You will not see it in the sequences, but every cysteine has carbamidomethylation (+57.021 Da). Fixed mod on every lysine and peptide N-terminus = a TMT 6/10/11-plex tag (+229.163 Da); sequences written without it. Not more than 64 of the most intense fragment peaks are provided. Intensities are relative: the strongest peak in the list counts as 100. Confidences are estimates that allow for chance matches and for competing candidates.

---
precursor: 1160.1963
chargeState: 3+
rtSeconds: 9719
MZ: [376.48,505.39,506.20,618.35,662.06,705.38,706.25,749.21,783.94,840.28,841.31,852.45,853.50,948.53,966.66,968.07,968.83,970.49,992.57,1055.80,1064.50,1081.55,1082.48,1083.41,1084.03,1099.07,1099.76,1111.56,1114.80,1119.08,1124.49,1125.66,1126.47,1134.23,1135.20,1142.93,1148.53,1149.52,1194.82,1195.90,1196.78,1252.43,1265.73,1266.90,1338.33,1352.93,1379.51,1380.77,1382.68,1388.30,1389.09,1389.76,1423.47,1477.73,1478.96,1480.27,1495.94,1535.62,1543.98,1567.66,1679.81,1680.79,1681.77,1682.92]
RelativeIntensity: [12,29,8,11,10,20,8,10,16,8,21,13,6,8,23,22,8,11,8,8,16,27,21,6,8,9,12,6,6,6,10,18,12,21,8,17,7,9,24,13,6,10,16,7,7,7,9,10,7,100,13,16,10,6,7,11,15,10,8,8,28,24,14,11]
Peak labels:
* 376.48 = y1
* 505.39 = y2
* 618.35 = y3
* 705.38 = y4
* 852.45 = y5
* 966.66 = y6
* 1081.55 = y7
* 1194.82 = y8
* 1265.73 = y9
* 1352.93 = y10
* 992.57 = y16 2+
* 1567.66 = y26 2+
* 749.21 = b5
* 1124.49 = b8
* 1252.43 = b9
* 1380.77 = b10
* 1679.81 = b13
* 840.28 = b13 2+
* 1142.93 = b19 2+
* 1477.73 = b11-H2O
* 1134.23 = b19-H2O 2+
* 1478.96 = b25-H2O 2+
* 506.20 = y2 iso1
* 706.25 = y4 iso1
* 853.50 = y5 iso1
* 1082.48 = y7 iso1
* 1195.90 = y8 iso1
* 1266.90 = y9 iso1
* 1680.79 = b13 iso1
Sequence: N(+0.98)ADMSEDMQQDAIDCATSALDNFSIEK, 90%
Elemental formula: C137[13C]8H230N34[15N]2O56S3 | Calculated mass: 3477.5628 Da | Mass error: +1.2 ppm | Cleavages seen: 17 of 26 | Organism: Paratrimastix pyriformis | Order taken from the database: A2-S5, E6-M8, A12-I13, D14-T17

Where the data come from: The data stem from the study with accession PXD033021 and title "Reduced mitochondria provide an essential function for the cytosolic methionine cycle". Organism of origin: Paratrimastix pyriformis. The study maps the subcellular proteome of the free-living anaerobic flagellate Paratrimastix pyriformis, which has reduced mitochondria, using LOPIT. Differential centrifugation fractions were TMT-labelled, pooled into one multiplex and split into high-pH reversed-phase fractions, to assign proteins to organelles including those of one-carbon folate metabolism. The sample: material: cells; tmt channels: differential centrifugation subcellular fractions (LOPIT). Proteins were subjected to digestion with trypsin. The instrument was Orbitrap Fusion, and the fragmentation method was CID. The fragment scans are low resolution (about ±0.5 m/z).